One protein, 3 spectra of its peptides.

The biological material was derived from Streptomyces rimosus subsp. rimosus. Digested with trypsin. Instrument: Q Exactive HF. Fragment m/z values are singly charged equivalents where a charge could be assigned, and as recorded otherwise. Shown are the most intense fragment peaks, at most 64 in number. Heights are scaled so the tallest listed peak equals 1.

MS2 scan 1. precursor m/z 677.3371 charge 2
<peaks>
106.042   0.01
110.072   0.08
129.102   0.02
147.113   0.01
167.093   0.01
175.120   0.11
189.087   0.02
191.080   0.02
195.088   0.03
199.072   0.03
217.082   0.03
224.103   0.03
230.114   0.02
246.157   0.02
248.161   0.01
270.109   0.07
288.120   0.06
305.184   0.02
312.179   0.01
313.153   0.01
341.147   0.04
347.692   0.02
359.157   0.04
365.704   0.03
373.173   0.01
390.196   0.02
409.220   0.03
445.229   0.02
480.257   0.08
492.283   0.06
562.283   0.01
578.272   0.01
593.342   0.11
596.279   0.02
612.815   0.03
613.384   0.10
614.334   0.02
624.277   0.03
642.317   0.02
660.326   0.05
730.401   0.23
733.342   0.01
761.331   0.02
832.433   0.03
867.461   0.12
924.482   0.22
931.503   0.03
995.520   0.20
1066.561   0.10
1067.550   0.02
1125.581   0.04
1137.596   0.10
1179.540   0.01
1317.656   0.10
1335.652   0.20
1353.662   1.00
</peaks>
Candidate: ESAAAGHHLAYAR [very high]
Fragment matches: 175.120 [y1], 246.157 [y2], 409.220 [y3], 480.257 [y4], 593.342 [y5], 730.401 [y6], 365.704 [y6^2], 867.461 [y7], 924.482 [y8], 995.520 [y9], 1066.561 [y10], 1137.596 [y11], 612.815 [y12^2], 217.082 [b2], 288.120 [b3], 359.157 [b4], 624.277 [b7], 761.331 [b8], 199.072 [b2-18], 270.109 [b3-18], 341.147 [b4-18], 189.087 [a2], 596.279 [a7], 733.342 [a8], 1353.662 [precursor], 167.093 [GH-28 internal], 195.088 [GH internal], 230.114 [SAA internal], 445.229 [GHHL internal], 110.072 [imm. H]

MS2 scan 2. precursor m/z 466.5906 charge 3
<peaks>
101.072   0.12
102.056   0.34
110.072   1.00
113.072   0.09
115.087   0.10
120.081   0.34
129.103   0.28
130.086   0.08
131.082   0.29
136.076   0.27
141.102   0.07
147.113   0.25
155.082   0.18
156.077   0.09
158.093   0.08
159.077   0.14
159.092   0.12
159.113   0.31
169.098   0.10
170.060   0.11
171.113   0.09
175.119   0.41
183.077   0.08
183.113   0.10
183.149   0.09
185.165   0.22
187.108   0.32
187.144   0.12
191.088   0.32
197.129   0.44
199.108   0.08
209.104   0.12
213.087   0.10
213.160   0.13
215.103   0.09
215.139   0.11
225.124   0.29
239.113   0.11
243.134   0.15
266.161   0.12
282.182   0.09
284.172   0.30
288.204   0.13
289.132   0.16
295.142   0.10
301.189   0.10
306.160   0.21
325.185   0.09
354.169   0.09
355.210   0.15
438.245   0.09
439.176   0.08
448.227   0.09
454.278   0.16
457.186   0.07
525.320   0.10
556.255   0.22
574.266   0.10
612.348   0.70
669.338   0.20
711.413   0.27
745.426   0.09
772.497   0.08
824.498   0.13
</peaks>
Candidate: QAGMSVLVSAVAHK [very high]
Fragment matches: 147.113 [y1], 284.172 [y2], 355.210 [y3], 454.278 [y4], 525.320 [y5], 612.348 [y6], 711.413 [y7], 824.498 [y8], 574.266 [b6], 129.103 [y1-18], 130.086 [y1-17], 266.161 [y2-18], 183.077 [b2-17], 239.113 [b3-18], 457.186 [b5-18], 556.255 [b6-18], 669.338 [b7-18], 101.072 [a1], 110.072 [imm. H]

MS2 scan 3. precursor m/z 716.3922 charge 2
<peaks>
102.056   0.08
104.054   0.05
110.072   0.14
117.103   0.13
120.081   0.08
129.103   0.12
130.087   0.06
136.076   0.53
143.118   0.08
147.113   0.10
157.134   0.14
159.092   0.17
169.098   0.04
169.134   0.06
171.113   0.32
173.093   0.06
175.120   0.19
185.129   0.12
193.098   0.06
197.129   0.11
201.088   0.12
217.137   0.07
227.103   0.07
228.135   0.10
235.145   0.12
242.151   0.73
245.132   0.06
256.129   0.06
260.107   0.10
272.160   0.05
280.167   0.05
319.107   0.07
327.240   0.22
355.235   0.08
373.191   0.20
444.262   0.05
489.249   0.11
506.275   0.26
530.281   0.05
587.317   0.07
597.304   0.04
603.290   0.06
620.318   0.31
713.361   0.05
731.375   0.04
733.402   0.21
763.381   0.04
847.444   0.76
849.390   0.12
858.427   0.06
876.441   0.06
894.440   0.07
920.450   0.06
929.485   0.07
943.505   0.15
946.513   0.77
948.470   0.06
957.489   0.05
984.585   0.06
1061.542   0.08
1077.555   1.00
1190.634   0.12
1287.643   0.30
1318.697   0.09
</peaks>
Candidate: IGAIMVNINPAYR [very high]
Fragment matches: 175.120 [y1], 506.275 [y4], 620.318 [y5], 733.402 [y6], 847.444 [y7], 946.513 [y8], 1077.555 [y9], 1190.634 [y10], 1318.697 [y12], 171.113 [b2], 242.151 [b3], 355.235 [b4], 489.249 [y4-17], 603.290 [y5-17], 929.485 [y8-17], 143.118 [a2], 327.240 [a4], 157.134 [AI-28 internal], 169.098 [PA internal], 185.129 [AI internal], 217.137 [IM-28 internal], 228.135 [NI internal], 245.132 [IM internal], 373.191 [GAIM internal], 104.054 [imm. M], 136.076 [imm. Y]

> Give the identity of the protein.
Long-chain-fatty-acid--CoA ligase (fadD, A0ABY3YXM3).

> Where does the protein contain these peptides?
ESAAAGHHLAYAR (16-28), IGAIMVNINPAYR (113-125), QAGMSVLVSAVAHK (135-148).

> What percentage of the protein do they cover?
Residues covered: 40; residues in the protein: 584; coverage: 7%.